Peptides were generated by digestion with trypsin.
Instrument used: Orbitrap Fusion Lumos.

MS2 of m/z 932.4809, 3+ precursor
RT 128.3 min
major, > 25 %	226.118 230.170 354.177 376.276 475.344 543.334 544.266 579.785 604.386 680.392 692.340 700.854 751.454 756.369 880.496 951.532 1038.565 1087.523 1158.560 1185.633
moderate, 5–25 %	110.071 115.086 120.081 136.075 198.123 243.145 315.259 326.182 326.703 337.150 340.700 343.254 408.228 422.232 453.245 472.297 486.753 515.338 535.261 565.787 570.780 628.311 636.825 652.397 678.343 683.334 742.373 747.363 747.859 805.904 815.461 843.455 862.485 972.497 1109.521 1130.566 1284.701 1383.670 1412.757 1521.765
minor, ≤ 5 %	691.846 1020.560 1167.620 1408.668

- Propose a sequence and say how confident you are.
  [TMT6plex]-IEAHYEDAPQQVFSAEFEVK[TMT6plex]
Certainty: high
Next best: none found

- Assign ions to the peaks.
  376.28 → y1
475.34 → y2
604.39 → y3
751.45 → y4
880.50 → y5
951.53 → y6
1038.57 → y7
1185.63 → y8
1284.70 → y9
1412.76 → y10
343.25 → b1
472.30 → b2
543.33 → b3
680.39 → b4
340.70 → b4^2
843.46 → b5
422.23 → b5^2
972.50 → b6
486.75 → b6^2
1087.52 → b7
544.27 → b7^2
1158.56 → b8
579.79 → b8^2
628.31 → b9^2
1383.67 → b10
692.34 → b10^2
756.37 → b11^2
805.90 → b12^2
862.49 → y5-18
1020.56 → y7-18
1167.62 → y8-18
535.26 → b7-18^2
570.78 → b8-18^2
683.33 → b10-18^2
747.36 → b11-18^2
747.86 → b11-17^2
315.26 → a1
515.34 → a3
652.40 → a4
815.46 → a5
1130.57 → a8
198.12 → PQ-28 internal
226.12 → PQ internal
354.18 → PQQ internal
453.25 → PQQV internal
110.07 → imm H
120.08 → imm F
136.08 → imm Y
230.17 → intact tag